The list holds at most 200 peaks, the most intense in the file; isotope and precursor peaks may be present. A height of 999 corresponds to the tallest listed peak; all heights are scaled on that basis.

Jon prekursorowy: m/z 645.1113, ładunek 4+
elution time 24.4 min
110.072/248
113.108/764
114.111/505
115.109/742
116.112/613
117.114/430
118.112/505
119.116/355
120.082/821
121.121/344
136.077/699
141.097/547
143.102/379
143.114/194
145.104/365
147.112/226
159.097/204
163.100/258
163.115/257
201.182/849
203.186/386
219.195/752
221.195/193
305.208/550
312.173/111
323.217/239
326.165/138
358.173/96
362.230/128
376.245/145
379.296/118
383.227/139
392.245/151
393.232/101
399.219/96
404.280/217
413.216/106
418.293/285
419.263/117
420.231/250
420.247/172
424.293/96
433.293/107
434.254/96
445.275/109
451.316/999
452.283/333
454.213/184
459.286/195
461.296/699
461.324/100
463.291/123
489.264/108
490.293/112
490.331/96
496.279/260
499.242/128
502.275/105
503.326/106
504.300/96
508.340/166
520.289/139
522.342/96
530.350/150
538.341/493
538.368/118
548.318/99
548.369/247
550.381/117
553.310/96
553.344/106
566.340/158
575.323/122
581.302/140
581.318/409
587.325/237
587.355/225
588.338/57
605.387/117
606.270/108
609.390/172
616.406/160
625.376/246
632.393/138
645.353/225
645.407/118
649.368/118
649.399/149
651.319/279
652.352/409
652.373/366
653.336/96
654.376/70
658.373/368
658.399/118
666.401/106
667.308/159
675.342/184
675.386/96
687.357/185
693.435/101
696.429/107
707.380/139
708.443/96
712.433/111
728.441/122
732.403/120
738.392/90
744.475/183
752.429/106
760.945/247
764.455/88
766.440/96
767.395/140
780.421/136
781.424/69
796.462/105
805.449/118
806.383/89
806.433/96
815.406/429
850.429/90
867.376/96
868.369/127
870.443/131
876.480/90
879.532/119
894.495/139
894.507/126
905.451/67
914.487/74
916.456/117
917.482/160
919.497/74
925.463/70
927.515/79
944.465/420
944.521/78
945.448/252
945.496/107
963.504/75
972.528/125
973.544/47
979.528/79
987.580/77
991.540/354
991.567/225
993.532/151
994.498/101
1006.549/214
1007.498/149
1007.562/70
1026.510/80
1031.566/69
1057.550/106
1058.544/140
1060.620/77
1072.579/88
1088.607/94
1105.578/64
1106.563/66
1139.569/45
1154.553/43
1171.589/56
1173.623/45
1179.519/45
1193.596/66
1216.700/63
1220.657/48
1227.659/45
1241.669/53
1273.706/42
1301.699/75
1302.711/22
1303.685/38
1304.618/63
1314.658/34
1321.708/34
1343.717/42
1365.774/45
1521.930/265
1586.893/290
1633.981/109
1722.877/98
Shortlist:
#1 [iTRAQ8plex]-FEAYELPK[iTRAQ8plex]PPMQSK[iTRAQ8plex] (confidence 99%)
Formula: C98[13C]21H189N26[15N]3O31S
Theoretical neutral mass: 2576.4441 Da
Share of listed intensity explained: 32%
Protein match: AP-4 complex subunit epsilon (Ahy_Scaffold1g107287, A0A444WV44)
Protein positions: 683-696
Protein's organism: Arachis hypogaea
Precursor neutral mass: 2576.416 Da
Fragment matches: y1 (451.316), y2 (538.341), y3 (666.401), y4^2 (399.219), y5 (894.507), y6 (991.567), y6^2 (496.279), y7^2 (712.433), y8^2 (760.945), y9 (1633.981), y10^3 (588.338), b1 (452.283), b2 (581.318), b3 (652.352), b4 (815.406), b5 (944.465), b6 (1057.550), b8 (1586.893), y3-NH3 (649.368), y4-NH3 (780.421), y5-H2O (876.480), y6-H2O (973.544), y8-NH3^2 (752.429), internal PPMQ (454.213), immonium Y (136.077), reporter (113.108), reporter (114.111), reporter (115.109), reporter (116.112), reporter (117.114), reporter (118.112), reporter (119.116), reporter (121.121), y4-NH3+i (781.424), b6+i (1058.544)

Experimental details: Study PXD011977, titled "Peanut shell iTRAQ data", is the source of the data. This one is from Arachis hypogaea. Digestion protease: trypsin. The spectra were recorded on TripleTOF 5600.